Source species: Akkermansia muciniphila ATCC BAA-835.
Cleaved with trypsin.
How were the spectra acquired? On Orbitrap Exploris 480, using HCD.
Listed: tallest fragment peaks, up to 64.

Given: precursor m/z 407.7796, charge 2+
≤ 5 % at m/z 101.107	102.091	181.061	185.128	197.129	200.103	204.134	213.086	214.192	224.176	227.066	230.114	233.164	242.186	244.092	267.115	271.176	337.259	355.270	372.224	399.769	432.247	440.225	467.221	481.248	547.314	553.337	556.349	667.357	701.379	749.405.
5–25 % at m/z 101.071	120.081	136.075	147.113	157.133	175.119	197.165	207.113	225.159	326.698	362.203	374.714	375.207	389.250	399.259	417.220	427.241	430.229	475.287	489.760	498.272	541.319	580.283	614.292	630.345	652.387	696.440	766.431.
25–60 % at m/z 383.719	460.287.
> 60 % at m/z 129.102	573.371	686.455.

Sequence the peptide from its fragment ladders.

Precursor at m/z 407.7796 and 2+, hence neutral mass 813.545 Da.

The y ions, taken from the C-terminus, build up from water plus a proton (19.018):
y1 175.119: +156.101 = R
y3 389.250: +214.131 = a gap (could be L/I + T, in either order)
y4 460.287: +71.037 = A
y5 573.371: +113.084 = L/I
y6 686.455: +113.084 = L/I
Subtracting the last y ion from MH+: 128.10 = K

The b ions, taken from the N-terminus, build up from a proton (1.007):
b2 242.186: +241.179 = a gap (could be K + L/I, in either order)
b3 355.270: +113.084 = L/I

Reading, N- to C-terminus: KLLA[214.131 Da]R (unresolved stretches are given as masses). L stands for leucine or isoleucine, which have the same mass.

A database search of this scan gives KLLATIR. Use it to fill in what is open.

214.131 = TI (calculated 214.132)
The peptide's calculated mass is 813.544 Da.

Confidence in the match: 99%
Fragment matches:
mz,ion
101.11,a1
157.13,int. LA-CO
175.12,y1
185.13,int. LA
214.19,a2
224.18,b2-H2O
225.16,b2-NH3
242.19,b2
271.18,y2-NH3
337.26,b3-H2O
355.27,b3
372.22,y3-NH3
389.25,y3
399.26,int. LLAT
460.29,y4
556.35,y5-NH3
573.37,y5
686.46,y6